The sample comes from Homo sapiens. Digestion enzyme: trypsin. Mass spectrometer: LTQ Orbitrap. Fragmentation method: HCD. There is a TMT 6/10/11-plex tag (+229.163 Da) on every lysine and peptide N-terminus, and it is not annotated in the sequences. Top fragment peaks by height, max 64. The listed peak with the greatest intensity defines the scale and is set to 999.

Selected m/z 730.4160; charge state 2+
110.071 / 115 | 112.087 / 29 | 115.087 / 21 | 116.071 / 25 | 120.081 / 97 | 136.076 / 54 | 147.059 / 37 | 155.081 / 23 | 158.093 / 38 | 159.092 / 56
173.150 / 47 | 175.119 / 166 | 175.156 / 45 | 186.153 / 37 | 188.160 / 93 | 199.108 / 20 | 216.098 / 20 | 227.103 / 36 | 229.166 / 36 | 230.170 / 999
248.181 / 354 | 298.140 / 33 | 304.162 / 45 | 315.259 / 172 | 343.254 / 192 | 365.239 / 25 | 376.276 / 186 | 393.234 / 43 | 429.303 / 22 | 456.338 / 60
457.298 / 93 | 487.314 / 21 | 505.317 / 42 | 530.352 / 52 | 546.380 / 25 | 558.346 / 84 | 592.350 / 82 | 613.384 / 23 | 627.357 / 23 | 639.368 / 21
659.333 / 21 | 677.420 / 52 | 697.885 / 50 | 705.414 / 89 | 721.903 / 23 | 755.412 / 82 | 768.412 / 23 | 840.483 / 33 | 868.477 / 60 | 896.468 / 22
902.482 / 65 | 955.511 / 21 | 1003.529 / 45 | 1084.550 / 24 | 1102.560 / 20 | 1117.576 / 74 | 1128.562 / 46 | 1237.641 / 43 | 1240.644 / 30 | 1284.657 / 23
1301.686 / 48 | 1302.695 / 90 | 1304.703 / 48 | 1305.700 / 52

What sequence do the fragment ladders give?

The precursor ion at m/z 730.4160 carries charge 2+, so its neutral mass is 1458.817 Da.

The y series goes from the C-terminus, and its starting value is water plus a proton (19.018):
y1 376.276: +357.258 = K(+229.16)
y2 505.317: +129.041 = E
y3 592.350: +87.033 = S
y4 755.412: +163.062 = Y
y5 902.482: +147.070 = F
y6 1003.529: +101.047 = T
y7 1117.576: +114.047 = N
Step from the last y ion to MH+: 342.25 = L/I with the terminal +229.16

The b ladder begins at 1.007 (a proton) and is read from the N-terminus:
b1 343.254: +342.247 = L/I with the terminal +229.16
b2 457.298: +114.044 = N
b3 558.346: +101.048 = T
b4 705.414: +147.068 = F
b5 868.477: +163.063 = Y
b6 955.511: +87.034 = S
b7 1084.550: +129.039 = E
Subtract the last b ion from the whole peptide (MH+, less water): 357.26 = K(+229.16)

Peptide matched to the spectrum: INTFYSEK, computed mass 1458.812 Da. The ladders do not distinguish L from I.

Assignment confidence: 0.99
Ion assignments: y(1) 376.276, y(2) 505.317, y(3) 592.350, y(4) 755.412, y(5) 902.482, y(6) 1003.529, y(7) 1117.576, b(1) 343.254, b(2) 457.298, b(3) 558.346, b(4) 705.414, b(5) 868.477, b(6) 955.511, b(7) 1084.550, a(1) 315.259, a(2) 429.303, a(3) 530.352, a(4) 677.420, a(5) 840.483, prec-NH3^2+ 721.903, immonium F 120.081, immonium Y 136.076, intact tag 230.170